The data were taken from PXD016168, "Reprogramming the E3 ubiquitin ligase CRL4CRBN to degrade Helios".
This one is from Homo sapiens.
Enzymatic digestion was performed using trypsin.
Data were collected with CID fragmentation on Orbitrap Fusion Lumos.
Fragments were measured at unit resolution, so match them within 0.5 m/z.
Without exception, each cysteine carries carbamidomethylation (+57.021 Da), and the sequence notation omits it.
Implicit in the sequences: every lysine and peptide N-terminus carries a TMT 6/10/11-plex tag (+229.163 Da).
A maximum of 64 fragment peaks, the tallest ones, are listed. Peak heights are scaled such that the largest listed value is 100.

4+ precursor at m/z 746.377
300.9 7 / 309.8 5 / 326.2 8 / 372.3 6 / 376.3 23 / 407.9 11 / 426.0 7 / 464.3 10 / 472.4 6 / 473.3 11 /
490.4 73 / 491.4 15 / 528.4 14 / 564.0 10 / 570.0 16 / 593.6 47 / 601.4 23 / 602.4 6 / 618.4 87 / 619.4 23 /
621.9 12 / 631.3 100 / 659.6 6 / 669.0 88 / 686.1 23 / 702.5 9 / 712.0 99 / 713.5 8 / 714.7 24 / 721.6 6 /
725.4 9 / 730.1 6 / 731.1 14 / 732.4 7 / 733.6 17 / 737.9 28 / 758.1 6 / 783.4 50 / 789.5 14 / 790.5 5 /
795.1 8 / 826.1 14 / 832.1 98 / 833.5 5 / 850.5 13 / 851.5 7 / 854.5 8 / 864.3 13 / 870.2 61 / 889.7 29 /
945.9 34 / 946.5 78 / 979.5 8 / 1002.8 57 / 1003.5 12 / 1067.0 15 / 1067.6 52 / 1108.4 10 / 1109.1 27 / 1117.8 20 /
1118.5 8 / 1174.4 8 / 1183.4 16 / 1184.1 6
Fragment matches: 376.3 = y1, 490.4 = y2, 618.4 = y3, 309.8 = y3(2+), 850.5 = y5, 426.0 = y5(2+), 979.5 = y6, 372.3 = b4(2+), 407.9 = b5(2+), 464.3 = b6(2+), 528.4 = b7(2+), 721.6 = b11(2+), 570.0 = b13(3+), 889.7 = b14(2+), 593.6 = b14(3+), 945.9 = b15(2+), 631.3 = b15(3+), 1002.8 = b16(2+), 669.0 = b16(3+), 1067.0 = b17(2+), 712.0 = b17(3+), 1117.8 = b18(2+), 1183.4 = b19(2+), 832.1 = b20(3+), 870.2 = b21(3+), 472.4 = y2-18, 473.3 = y2-17, 601.4 = y3-17, 732.4 = y4-17, 833.5 = y5-17, 725.4 = b4-18, 686.1 = b10(2+) or y16(3+), 602.4 = y3-17 M+1, 619.4 = y3 M+1, 851.5 = y5 M+1
Plausible peptides:
* ECSHALQAEDAHQALLETMQNK [confident, 99%]
Share of listed intensity explained: 69%; Bonds covered: 14 of 21; Protein match: Threonine aspartase 1 (TASP1, Q9H6P5); Residues: 305-326; Protein's organism: Homo sapiens; Precursor neutral mass: 2981.479 Da